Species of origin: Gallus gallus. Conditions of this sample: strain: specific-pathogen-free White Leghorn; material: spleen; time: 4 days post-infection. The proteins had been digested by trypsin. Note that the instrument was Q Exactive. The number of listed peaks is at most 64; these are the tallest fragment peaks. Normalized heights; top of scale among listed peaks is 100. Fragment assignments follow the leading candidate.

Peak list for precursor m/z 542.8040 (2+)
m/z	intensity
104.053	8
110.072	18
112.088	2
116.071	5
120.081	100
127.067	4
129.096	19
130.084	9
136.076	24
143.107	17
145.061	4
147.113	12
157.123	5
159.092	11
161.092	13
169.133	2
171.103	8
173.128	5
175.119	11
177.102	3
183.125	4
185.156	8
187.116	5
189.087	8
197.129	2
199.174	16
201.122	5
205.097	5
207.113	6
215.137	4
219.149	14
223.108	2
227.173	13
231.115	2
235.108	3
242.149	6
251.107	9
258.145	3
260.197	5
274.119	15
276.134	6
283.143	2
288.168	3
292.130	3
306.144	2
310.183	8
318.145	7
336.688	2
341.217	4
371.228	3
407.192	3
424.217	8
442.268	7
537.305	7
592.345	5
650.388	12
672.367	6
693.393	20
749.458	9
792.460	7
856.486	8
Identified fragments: 147.113 is y1; 424.217 is y3; 537.305 is y4; 650.388 is y5; 749.458 is y6; 189.087 is b2; 130.084 is y1-NH3; 407.192 is y3-NH3; 318.145 is b3-H2O; 161.092 is a2; 341.217 is int(ILN); 120.081 is immonium F; 136.076 is immonium Y
Peptide call: TSFVILNYK
Probability correct: 99%
Modified residues: none
Error: -2.8 ppm
Explained intensity: 40%
Bond coverage: 6 of 8
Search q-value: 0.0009